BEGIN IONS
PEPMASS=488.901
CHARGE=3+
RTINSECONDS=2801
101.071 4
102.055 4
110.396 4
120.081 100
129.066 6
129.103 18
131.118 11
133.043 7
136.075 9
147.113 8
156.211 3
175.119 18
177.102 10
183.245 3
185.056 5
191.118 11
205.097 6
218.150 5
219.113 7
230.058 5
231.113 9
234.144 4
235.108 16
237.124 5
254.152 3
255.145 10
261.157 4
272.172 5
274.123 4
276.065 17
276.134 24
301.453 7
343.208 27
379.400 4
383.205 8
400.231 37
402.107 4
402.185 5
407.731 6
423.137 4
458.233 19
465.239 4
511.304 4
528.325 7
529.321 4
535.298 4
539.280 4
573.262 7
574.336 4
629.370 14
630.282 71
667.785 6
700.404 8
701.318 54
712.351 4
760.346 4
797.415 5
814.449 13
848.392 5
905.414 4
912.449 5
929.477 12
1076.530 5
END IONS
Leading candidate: IC[Carbamidomethyl]DFDNATKPQR
Match confidence: 0.99
Modifications: carbamidomethylation on C2; Formula: C61H97N19O21S; Order not shown by the fragments: I1-C2, P10-Q11
Annotation: {"immonium Q": 101.071, "immonium F": 120.081, "immonium C(cam)": 133.043, "y1": 175.119, "b2": 274.123, "y3-NH3": 383.205, "y3": 400.231, "y7^2": 407.731, "y8^2": 465.239, "y4-NH3": 511.304, "y4": 528.325, "y5": 629.370, "y11-NH3^2": 667.785, "y6": 700.404, "y7-NH3": 797.415, "y7": 814.449, "y8-NH3": 912.449, "y8": 929.477, "y9": 1076.530}

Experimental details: This sample is of Sus scrofa domesticus origin. Digestion was done with trypsin. Fragment spectra were generated by HCD and measured on Q Exactive HF.